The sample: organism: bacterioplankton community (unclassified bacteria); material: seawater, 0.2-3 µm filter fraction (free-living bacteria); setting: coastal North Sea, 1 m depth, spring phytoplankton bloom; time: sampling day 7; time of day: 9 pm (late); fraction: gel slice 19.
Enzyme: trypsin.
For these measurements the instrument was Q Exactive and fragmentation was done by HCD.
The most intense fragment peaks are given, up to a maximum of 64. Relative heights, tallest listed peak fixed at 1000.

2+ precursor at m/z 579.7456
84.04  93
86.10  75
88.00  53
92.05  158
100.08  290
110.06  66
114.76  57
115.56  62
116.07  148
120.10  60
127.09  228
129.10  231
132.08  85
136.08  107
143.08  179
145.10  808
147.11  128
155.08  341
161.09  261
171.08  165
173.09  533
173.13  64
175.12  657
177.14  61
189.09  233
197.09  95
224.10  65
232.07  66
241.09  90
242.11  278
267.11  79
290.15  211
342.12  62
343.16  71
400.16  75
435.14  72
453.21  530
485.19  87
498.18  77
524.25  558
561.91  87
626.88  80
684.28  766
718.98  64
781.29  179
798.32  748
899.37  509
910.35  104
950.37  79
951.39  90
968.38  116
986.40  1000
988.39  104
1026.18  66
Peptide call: ATSTNC[+57.0215]AYDR, 0.99
Modifications: carbamidomethylation on C6
Mass error: -0.4 ppm
Cleavages seen: 8 of 9
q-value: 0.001
Precursor neutral mass: 1157.477 Da
Order not shown by the fragments: A1-T2
Fragment matches:
84.04  93 (?)
86.10  75 (?)
88.00  53 (?)
92.05  158 (?)
100.08  290 (?)
110.06  66 (?)
114.76  57 (?)
115.56  62 (?)
116.07  148 (?)
120.10  60 (?)
127.09  228 (?)
129.10  231 (?)
132.08  85 (?)
136.08  107 (imm(Y))
143.08  179 (?)
145.10  808 (a2)
147.11  128 (?)
155.08  341 (b2-H2O)
161.09  261 (int. TS-CO)
171.08  165 (int. TS-H2O)
173.09  533 (b2)
173.13  64 (?)
175.12  657 (y1)
177.14  61 (?)
189.09  233 (int. TS)
197.09  95 (?)
224.10  65 (?)
232.07  66 (int. C[+57.0215]A)
241.09  90 (?)
242.11  278 (b3-H2O)
267.11  79 (?)
290.15  211 (y2)
342.12  62 (?)
343.16  71 (b4-H2O)
400.16  75 (?)
435.14  72 (?)
453.21  530 (y3)
485.19  87 (y8-NH3++)
498.18  77 (?)
524.25  558 (y4)
561.91  87 (?)
626.88  80 (?)
684.28  766 (y5)
718.98  64 (?)
781.29  179 (y6-NH3)
798.32  748 (y6)
899.37  509 (y7)
910.35  104 (?)
950.37  79 (?)
951.39  90 (?)
968.38  116 (?)
986.40  1000 (y8)
988.39  104 (?)
1026.18  66 (?)